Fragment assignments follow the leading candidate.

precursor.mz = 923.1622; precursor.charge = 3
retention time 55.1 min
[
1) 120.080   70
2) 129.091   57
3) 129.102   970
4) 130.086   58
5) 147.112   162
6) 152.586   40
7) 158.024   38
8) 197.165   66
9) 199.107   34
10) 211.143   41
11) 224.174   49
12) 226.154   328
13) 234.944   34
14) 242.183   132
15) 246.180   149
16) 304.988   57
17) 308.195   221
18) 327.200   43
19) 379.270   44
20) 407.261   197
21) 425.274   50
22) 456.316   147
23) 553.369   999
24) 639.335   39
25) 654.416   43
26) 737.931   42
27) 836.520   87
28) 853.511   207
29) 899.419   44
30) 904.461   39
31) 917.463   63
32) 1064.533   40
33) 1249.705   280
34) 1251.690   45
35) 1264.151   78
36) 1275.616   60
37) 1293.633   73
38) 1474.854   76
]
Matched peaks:
y(1) +K: 147.112
y(2) +V: 246.180
y(4) +PL: 456.316
y(5) +P: 553.369
y(8) +PSV: 836.520
y(12): 1249.705
y(14) +PK: 1474.854
y(14)^2: 737.931
b(2) +KL: 242.183
b(12): 1293.633
y(1)-H2O: 129.102
y(1)-NH3: 130.086
b(2)-H2O: 224.174
b(12)-H2O: 1275.616
internal TP: 199.107
internal PL: 211.143
internal PK: 226.154
internal PPL: 308.195
internal TPK: 327.200
internal VPPL: 407.261
imm(F): 120.080
Top hit: KLSSAEETAFQTPKPSQTPSVPPLVK
Assignment confidence: 0.90
Lower-ranked matches: none found
Chemical formula: C124H203N31O40; Theoretical neutral mass: 2766.4804 Da; Share of listed intensity explained: 81%; Bond coverage: 8 of 25; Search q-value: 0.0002; From protein: Nucleoporin NDC1 (Ndc1, Q8VCB1); Protein's organism: Mus musculus; Stretches of unproven order: K1-L2, S3-T12, P13-K14, P15-T18, P19-V21, P23-L24

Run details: The analysed material came from Mus musculus. Experimental condition: material: male germ cells; fraction: fraction 4. Protein cleavage by trypsin. Tandem mass spectra were obtained on Q Exactive HF by means of HCD fragmentation.